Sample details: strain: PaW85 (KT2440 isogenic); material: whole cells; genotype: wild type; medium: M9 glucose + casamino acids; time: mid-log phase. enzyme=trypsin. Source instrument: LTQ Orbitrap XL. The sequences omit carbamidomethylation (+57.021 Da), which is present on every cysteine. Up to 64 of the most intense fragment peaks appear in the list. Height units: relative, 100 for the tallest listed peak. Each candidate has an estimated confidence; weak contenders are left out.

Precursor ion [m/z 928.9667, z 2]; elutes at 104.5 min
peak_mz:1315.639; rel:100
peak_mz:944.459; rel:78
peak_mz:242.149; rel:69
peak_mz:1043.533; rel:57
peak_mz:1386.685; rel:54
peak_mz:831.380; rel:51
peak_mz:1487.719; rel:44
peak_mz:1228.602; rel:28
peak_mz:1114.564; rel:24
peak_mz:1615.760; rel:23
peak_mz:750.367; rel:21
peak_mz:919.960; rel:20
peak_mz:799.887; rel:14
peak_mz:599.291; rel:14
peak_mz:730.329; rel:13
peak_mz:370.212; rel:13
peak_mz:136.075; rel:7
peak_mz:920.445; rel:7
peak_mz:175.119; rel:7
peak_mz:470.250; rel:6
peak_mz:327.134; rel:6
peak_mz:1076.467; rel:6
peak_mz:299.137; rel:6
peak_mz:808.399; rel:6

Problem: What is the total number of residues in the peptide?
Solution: Residue count: 17.

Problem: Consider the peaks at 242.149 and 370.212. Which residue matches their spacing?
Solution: Delta = 128.063; match: glutamine (Q) (residue mass 128.059).

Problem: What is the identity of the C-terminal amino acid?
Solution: R = arginine.

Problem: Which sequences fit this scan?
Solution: LQQTASNAVLTMETGHR, firm

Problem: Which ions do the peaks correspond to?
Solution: 175.119 is y1; 242.149 is b2; 370.212 is b3; 470.250 is y4; 599.291 is y5; 730.329 is y6; 799.887 is y15-NH3++; 808.399 is y15++; 831.380 is y7; 919.960 is precursor-H2O++; 920.445 is precursor-NH3++; 944.459 is y8; 1043.533 is y9; 1114.564 is y10; 1228.602 is y11; 1315.639 is y12; 1386.685 is y13; 1487.719 is y14; 1615.760 is y15

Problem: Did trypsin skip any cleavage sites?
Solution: Missed sites: 0.

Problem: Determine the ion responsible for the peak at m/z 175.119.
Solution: m/z 175.119 is labelled y1, which refers to the last residue (R), charge 1+.

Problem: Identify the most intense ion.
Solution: The annotation at m/z 1315.639 is y12, which stands for the last 12 residues (SNAVLTMETGHR), charge 1+.